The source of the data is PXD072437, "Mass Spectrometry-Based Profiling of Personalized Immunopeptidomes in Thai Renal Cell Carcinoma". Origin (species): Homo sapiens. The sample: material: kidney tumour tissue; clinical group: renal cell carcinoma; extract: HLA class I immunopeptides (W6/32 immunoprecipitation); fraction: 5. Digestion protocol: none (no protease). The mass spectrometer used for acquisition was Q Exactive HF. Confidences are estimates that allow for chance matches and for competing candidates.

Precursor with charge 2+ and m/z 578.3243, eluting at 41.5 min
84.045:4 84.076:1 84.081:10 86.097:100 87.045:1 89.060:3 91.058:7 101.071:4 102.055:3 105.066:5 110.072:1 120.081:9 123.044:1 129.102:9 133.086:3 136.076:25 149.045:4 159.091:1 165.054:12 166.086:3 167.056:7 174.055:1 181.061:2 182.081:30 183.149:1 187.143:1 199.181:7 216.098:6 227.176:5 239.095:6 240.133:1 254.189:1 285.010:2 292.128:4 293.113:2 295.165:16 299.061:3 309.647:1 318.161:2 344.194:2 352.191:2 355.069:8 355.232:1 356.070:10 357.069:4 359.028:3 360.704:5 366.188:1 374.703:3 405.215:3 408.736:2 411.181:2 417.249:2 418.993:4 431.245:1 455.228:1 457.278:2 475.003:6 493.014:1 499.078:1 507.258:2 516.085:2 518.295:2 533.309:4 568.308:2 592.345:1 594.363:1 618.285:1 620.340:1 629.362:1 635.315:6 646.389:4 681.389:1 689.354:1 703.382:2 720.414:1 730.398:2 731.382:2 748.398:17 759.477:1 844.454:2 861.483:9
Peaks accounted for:
84.05 → immonium Q-NH3
84.08 → immonium K-NH3
86.10 → immonium L/I
101.07 → immonium Q
136.08 → immonium Y
182.08 → y(1)
199.18 → int. IL-CO
216.10 → b(2)
227.18 → int. IL
292.13 → int. YQ
295.17 → y(2)
309.65 → b(5)-NH3++
318.16 → b(5)++
344.19 → b(3)
355.23 → int. QIL
366.19 → b(6)-NH3++
374.70 → b(6)++
405.22 → int. YQI
431.25 → b(7)++
507.26 → b(4)
518.30 → int. YQIL
533.31 → int. KYQI
618.29 → b(5)-NH3
635.32 → b(5)
720.41 → a(6)
748.40 → b(6)
844.45 → b(7)-NH3
861.48 → b(7)
Top hit: SQKYQILLY
Assignment confidence: 0.99
Chemical formula: C55H86N12O15; Calculated monoisotopic mass: 1154.6336 Da; Cleavages seen: 7 of 8; Source protein: Lysosomal protective protein (CTSA, P10619); Location: 387-395; Order not shown by the fragments: S1-Q2